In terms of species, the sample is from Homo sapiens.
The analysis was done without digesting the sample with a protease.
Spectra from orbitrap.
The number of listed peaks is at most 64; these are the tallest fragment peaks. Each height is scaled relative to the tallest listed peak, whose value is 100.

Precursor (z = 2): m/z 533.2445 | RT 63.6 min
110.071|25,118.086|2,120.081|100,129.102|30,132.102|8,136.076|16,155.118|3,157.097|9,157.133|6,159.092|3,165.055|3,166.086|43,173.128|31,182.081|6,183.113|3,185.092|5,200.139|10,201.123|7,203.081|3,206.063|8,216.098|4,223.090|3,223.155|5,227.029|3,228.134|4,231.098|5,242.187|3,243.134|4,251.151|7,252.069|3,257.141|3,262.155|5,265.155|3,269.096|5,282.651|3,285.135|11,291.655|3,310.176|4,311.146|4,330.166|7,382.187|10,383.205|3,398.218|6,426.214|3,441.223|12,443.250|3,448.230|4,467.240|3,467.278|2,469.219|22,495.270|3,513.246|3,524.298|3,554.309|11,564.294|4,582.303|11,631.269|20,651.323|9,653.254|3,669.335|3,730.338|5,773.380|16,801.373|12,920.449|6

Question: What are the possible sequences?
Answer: SPFHISQCF [99%]

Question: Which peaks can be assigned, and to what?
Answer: 110.071 [imm. H], 120.081 [imm. F], 157.097 [a2], 166.086 [y1], 173.128 [int IS-CO], 183.113 [int IS-H2O], 185.092 [b2], 201.123 [int IS], 216.098 [int SQ], 223.155 [int HI-CO], 251.151 [int HI], 257.141 [int FH-CO], 269.096 [y2], 282.651 [b5-H2O²⁺], 285.135 [int FH], 291.655 [b5²⁺], 382.187 [int PFH], 398.218 [int FHI], 441.223 [a4], 469.219 [b4], 495.270 [int PFHI], 554.309 [a5], 564.294 [b5-H2O], 582.303 [b5], 651.323 [b6-H2O], 669.335 [b6]